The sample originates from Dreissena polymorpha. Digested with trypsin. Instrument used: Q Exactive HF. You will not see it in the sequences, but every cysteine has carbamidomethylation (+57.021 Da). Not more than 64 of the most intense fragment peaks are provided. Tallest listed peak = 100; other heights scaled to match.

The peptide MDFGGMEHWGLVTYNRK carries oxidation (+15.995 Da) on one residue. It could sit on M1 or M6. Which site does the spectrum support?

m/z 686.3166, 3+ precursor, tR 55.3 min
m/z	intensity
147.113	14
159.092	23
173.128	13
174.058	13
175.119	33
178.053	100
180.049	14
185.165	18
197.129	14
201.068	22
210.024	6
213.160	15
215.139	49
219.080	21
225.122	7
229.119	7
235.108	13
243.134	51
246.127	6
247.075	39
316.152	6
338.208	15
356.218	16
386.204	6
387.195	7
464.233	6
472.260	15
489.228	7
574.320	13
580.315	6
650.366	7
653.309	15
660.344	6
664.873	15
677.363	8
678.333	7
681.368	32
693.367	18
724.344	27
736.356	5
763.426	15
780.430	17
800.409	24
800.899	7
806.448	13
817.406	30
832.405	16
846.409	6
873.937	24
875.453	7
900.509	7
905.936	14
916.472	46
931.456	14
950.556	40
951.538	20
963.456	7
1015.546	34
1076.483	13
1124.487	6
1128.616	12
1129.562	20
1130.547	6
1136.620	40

Site = M6; peptide = MDFGGM[+15.9949]EHWGLVTYNRK. The ion evidence from b2 at 247.075, y14++ at 832.405 and y15++ at 905.936 matches a modified M6 and not a modification on M1.

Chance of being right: 0.99
Fragment assignments:
y1 147.113
immonium W 159.092
a2 219.080
b2 247.075
y4 580.315
y5 681.368
y6 780.430
y14-CH4SO++ 800.409
y14++ 832.405
y15-CH4SO++ 873.937
y15++ 905.936
y16-CH4SO++ 931.456
y8 950.556
y16++ 963.456
y9 1136.620
Probable co-eluting peptide: ELLVVNEGIQEK (2+, m/z 685.88): b2 243.134, b3 356.218, y5 574.320, y7 817.406, y8 916.472, y9 1015.546